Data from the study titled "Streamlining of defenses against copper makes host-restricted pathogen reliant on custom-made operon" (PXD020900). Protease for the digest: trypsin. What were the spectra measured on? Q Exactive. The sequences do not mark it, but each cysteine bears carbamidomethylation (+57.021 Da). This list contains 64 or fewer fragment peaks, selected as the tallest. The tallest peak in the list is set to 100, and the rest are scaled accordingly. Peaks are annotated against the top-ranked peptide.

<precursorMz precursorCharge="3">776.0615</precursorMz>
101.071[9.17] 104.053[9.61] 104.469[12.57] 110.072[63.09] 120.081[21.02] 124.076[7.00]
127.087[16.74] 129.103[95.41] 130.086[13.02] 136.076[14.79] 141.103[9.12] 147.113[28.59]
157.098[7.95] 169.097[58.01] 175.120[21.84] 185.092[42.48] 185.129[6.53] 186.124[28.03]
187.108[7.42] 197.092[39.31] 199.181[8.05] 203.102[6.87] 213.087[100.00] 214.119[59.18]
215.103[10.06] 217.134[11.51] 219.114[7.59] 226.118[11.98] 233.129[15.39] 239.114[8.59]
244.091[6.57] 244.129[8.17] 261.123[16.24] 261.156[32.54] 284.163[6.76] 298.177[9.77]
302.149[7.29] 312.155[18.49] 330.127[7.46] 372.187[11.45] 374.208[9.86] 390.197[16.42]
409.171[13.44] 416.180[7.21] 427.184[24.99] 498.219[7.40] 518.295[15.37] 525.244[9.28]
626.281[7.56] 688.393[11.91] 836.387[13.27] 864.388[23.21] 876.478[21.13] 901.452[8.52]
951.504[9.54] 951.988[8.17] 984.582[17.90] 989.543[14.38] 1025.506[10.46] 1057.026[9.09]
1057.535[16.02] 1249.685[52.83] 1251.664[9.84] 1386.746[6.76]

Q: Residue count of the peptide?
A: 21 residues.

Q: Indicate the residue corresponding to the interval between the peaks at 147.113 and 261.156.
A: The two peaks differ by 114.043; this matches asparagine (N), residue mass 114.043.

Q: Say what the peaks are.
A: 101.071 immonium Q | 110.072 immonium H | 129.103 y_1-18 | 130.086 y_1-17 | 136.076 immonium Y | 147.113 y_1 | 186.124 a_2 | 197.092 b_2-17 | 214.119 b_2 | 244.129 y_2-17 | 261.156 y_2 | 312.155 int. PDV | 330.127 int. DVD | 372.187 y_3-18 | 374.208 int. PYI | 390.197 y_3 | 409.171 b_4-17 | 416.180 int. DAQT | 427.184 int. PDVD | 498.219 int. PDVDA | 518.295 y_4 | 626.281 int. PDVDAQ | 688.393 y_6 | 876.478 y_8 | 901.452 y_16^2+ | 989.543 y_9 | 1057.026 y_19^2+ | 1057.535 y_19^2+ isotope | 1249.685 y_11 | 1386.746 y_12

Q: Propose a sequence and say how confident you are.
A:
- VNPDVDAQTHPYISTGLKENK (firm, 99%)

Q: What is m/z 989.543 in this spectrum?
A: m/z 989.543 represents y_9, namely the last 9 residues (ISTGLKENK), charge 1+.

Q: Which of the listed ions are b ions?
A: b2.